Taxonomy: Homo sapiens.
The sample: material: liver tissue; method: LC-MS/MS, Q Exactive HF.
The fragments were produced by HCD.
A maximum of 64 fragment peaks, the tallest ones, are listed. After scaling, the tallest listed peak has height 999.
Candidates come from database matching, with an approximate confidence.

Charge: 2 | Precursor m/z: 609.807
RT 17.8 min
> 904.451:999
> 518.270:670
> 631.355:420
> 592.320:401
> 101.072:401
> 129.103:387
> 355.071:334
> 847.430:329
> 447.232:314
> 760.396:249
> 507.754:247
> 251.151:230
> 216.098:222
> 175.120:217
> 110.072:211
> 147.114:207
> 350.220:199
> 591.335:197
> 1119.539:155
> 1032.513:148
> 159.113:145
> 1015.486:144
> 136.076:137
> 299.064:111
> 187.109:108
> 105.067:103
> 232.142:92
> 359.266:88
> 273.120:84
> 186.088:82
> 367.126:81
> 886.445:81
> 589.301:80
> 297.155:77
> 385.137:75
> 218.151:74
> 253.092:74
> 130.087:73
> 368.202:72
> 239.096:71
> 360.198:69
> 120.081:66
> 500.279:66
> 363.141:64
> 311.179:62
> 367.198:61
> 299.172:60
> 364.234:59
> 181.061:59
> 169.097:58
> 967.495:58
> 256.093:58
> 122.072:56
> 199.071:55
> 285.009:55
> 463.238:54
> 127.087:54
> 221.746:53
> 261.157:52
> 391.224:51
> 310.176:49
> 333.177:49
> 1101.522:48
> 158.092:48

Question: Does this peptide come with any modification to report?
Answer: No modifications to list.

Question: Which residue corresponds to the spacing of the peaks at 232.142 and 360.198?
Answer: The gap equals 128.056 and corresponds to glutamine (Q), which has a residue mass of 128.059.

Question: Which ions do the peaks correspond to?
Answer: 904.451 = y9; 518.270 = y5; 631.355 = y6; 101.072 = immonium Q; 847.430 = y8; 447.232 = y4; 760.396 = y7; 507.754 = y10-18(2+); 216.098 = int. SQ; 175.120 = y1; 1119.539 = y11; 1032.513 = y10; 159.113 = a2; 1015.486 = y10-17; 187.109 = b2; 232.142 = y2; 273.120 = int. SQG; 186.088 = int. QG; 886.445 = y9-18; 297.155 = b3-18; 360.198 = y3; 169.097 = b2-18; 1101.522 = y11-18; 158.092 = y1-17

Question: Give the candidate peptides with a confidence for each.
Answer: VSQGSEIASQGR, very strong, 99%

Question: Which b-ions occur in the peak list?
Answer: b2.

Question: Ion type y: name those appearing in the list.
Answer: y1, y2, y3, y4, y5, y6, y7, y8, y9, y10 and y11.

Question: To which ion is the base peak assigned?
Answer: The peak at m/z 904.451 belongs to y9, i.e. the last 9 residues (GSEIASQGR), charge 1+.